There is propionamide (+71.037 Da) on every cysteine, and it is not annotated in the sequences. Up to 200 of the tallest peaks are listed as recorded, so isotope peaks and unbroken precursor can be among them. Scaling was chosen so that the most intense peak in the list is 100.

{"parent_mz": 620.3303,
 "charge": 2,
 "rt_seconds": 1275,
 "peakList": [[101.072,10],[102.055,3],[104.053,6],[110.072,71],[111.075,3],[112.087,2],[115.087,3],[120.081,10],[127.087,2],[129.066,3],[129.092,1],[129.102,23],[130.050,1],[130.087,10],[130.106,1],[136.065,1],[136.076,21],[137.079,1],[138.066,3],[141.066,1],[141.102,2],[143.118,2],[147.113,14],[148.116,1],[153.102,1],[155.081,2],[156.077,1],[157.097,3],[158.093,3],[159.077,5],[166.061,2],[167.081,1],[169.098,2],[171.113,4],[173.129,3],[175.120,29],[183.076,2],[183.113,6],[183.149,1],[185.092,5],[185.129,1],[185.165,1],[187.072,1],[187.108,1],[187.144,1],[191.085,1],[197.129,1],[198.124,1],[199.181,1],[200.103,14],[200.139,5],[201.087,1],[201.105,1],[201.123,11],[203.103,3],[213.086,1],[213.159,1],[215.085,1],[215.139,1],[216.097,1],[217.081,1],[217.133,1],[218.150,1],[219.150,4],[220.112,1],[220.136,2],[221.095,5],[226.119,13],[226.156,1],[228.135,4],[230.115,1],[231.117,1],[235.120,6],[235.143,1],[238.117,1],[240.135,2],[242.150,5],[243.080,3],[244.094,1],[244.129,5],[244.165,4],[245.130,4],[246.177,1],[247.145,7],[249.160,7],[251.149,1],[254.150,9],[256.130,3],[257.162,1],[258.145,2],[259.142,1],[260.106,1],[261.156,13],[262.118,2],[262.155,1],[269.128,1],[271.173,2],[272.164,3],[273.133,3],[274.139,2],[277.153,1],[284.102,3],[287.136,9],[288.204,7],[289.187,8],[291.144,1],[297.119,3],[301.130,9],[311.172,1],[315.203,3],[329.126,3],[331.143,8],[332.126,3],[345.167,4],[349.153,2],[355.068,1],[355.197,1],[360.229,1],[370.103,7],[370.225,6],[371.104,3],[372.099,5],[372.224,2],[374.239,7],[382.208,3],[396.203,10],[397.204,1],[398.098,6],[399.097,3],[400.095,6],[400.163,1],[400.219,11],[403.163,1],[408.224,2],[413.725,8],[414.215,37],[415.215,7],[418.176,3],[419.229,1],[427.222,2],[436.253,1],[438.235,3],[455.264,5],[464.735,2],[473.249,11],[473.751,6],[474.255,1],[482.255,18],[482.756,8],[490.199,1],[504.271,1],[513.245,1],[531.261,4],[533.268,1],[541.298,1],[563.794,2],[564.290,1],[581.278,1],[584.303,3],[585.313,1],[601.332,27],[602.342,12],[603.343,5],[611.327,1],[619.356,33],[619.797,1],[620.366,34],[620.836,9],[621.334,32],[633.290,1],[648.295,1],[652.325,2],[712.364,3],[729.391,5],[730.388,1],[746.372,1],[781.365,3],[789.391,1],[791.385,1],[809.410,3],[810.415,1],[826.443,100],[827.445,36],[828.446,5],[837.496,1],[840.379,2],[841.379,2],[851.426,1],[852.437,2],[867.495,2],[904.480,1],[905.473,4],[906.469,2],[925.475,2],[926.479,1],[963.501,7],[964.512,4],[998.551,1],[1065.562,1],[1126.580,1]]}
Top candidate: IYHPQPLTDR
Confidence in the match: high
Next best: none found
Modifications: none; Theoretical neutral mass: 1238.6408 Da; Matched intensity: 46%; Precursor neutral mass: 1238.646 Da; Order not fixed by the main ion series: I1-Y2, P6-D9
Peaks accounted for: 101.072 [imm. Q], 110.072 [imm. H], 111.075 [imm. H 13C], 112.087 [imm. R-NH3], 136.076 [imm. Y], 137.079 [imm. Y 13C], 158.093 [y1-NH3], 175.120 [y1], 187.144 [internal-LT-CO], 197.129 [internal-LT-H2O], 198.124 [internal-PQ-CO], 215.139 [internal-LT], 217.081 [internal-TD], 226.119 [internal-PQ], 235.120 [internal-HP], 249.160 [a2], 259.142 [b2-H2O], 273.133 [internal-YH-CO], 277.153 [b2], 301.130 [internal-YH], 396.203 [b3-H2O], 397.204 [b3-H2O 13C], 413.725 [y7++], 414.215 [b3], 415.215 [b3 13C], 427.222 [internal-PLTD], 436.253 [internal-PQPL], 473.249 [y8-H2O++], 473.751 [y8-H2O++ 13C], 474.255 [y8-H2O++ 13C2], 482.255 [y8++], 482.756 [y8++ 13C], 533.268 [b9++], 584.303 [y5-NH3], 601.332 [y5], 611.327 [precursor-H2O++], 712.364 [y6-NH3], 729.391 [y6], 730.388 [y6 13C], 809.410 [y7-NH3], 810.415 [y7-NH3 13C], 826.443 [y7], 827.445 [y7 13C], 828.446 [y7 13C2], 963.501 [y8], 964.512 [y8 13C]

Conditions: Protein cleavage by trypsin. Run on Q Exactive.